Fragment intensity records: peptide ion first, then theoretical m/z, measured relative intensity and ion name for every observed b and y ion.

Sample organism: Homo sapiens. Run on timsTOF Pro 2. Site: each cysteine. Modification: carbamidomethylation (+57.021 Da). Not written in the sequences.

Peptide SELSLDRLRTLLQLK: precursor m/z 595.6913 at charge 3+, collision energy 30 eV
260.197,24 y2
330.166,24 b3
530.282,31 b5
535.801,19 b9^2
570.882,38 y9^2
586.325,28 b10^2
614.424,2 y5
628.396,44 y10^2
642.867,22 b11^2
645.309,19 b6
684.938,7 y11^2
699.409,50 b12^2
715.471,20 y6
728.454,36 y12^2
763.438,60 b13^2
784.996,28 y13^2
801.410,26 b7
819.981,100 b14^2

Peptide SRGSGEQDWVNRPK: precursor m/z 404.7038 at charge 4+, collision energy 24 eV
244.140,50 b2
244.166,42 y2
257.658,71 y4^2
307.193,80 y5^2
400.232,54 y6^2
400.267,66 y3
409.175,36 b8^2
445.215,97 b5
457.746,64 y7^2
514.310,100 y4
574.258,38 b6
613.378,71 y5
799.457,28 y6
817.344,49 b8
914.484,46 y7

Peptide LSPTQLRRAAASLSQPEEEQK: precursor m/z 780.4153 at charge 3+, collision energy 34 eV
275.171,73 y2
533.257,69 y4
583.344,42 b11^2
759.352,55 y6
790.947,68 b15^2
887.411,17 y7
903.995,61 b17^2
968.516,100 b18^2
974.443,24 y8
1033.037,47 b19^2
1087.527,72 y9
1097.067,67 b20^2
1580.887,49 b15

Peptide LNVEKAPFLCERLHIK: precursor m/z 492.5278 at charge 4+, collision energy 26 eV
327.203,36 b3
456.245,33 b4
478.261,55 y7^2
534.803,16 y8^2
584.340,29 b5
608.337,37 y9^2
656.863,100 y10^2
666.441,44 y5
692.382,46 y11^2
756.429,43 y12^2
820.951,38 y13^2
854.454,35 b14^2
870.485,35 y14^2
1068.598,17 y8
1312.719,24 y10

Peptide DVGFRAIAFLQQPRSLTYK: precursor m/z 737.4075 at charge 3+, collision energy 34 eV
272.124,63 b3
489.264,59 b9^2
545.806,100 b10^2
673.864,68 b12^2
830.452,17 b8
843.957,47 b15^2
864.494,29 y7
900.499,73 b16^2
951.023,27 b17^2
977.520,52 b9
992.552,52 y8
1032.555,50 b18^2
1090.604,53 b10
1120.611,37 y9
1218.663,59 b11

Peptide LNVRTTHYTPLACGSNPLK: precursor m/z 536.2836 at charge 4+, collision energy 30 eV
357.250,52 y3
388.192,43 y7^2
411.733,57 b7^2
471.293,25 y4
480.253,25 y9^2
483.304,18 b4
493.264,46 b8^2
528.779,39 y10^2
543.788,100 b9^2
558.325,40 y5
592.315,37 b10^2
615.346,72 y6
648.857,60 b11^2
684.375,53 b12^2
685.399,54 b6
775.377,63 y7
792.901,45 b14^2
822.458,36 b7
830.412,25 y15^2
846.414,17 y8
941.965,31 b17^2
985.521,16 b8
1056.551,16 y10
1086.569,34 b9

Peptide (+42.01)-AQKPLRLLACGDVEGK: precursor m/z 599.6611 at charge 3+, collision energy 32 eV
204.134,27 y2
242.114,16 b2
333.177,25 y3
432.245,22 y4
467.261,3 b4
481.811,22 b8^2
517.329,17 b9^2
547.272,3 y5
597.345,23 b10^2
604.294,16 y6
609.319,25 y11^2
625.856,17 b11^2
683.369,50 b12^2
714.387,100 y13^2
732.903,24 b13^2
764.324,24 y7
778.435,55 y14^2
797.424,18 b14^2
825.935,29 b15^2
835.361,23 y8
842.464,27 y15^2
849.531,30 b7
948.445,24 y9
1033.652,8 b9
1061.530,17 y10